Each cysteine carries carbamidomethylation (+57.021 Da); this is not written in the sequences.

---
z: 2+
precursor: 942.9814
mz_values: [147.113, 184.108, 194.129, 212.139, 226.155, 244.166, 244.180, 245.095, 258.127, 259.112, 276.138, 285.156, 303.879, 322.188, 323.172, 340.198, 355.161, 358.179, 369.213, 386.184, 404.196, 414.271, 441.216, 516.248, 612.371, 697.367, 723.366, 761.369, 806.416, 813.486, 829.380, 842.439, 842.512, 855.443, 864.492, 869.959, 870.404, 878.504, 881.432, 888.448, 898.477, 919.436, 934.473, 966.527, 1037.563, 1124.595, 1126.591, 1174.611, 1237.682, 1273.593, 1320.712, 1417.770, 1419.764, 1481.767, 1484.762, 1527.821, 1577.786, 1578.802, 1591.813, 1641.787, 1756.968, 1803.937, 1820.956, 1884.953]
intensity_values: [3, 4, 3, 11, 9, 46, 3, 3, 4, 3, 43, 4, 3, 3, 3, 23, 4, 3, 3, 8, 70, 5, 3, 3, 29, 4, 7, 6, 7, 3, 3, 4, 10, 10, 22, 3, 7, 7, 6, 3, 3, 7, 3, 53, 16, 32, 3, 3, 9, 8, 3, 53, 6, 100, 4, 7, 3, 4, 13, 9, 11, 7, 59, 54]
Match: M(ox)KQPM(ox)ISAPQEPTGLPK
Confidence in the match: confident
Modifications: oxidation on M1 and oxidation on M5
Elemental formula: C81H137N21O26S2
Intensity explained: 75%
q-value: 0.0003
From protein: Peptidase (NCAV_1581, A0A2K5ASW6)
Residues: 119-135
Organism: Candidatus Nitrosocaldus
Measured neutral mass: 1883.948 Da
Ions assigned:
ion	m/z
y1	147.113
b2-64	212.139
y2-18	226.155
y2	244.166
int. PM(ox)	245.095
b2-18	258.127
b2-17	259.112
b2	276.138
b3-64	340.198
int. PQE	355.161
int. PM(ox)I	358.179
int. ISAP	369.213
b3-18	386.184
b3	404.196
y4	414.271
int. PM(ox)ISA	516.248
y6	612.371
b6-64	697.367
b6	761.369
b8-64	855.443
b8	919.436
parent-17(2+)	934.473
y9	966.527
y10	1037.563
y11	1124.595
y12	1237.682
b11	1273.593
y13-64	1320.712
y14-64	1417.770
y14	1481.767
y15-18	1591.813
b15	1641.787
parent	1884.953

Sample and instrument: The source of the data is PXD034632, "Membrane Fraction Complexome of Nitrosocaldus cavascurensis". Taxon: Candidatus Nitrosocaldus cavascurensis. The peptides result from digestion with trypsin. Acquisition was done on Q Exactive HF. Charge deconvolution was applied to those fragments whose charge was readable.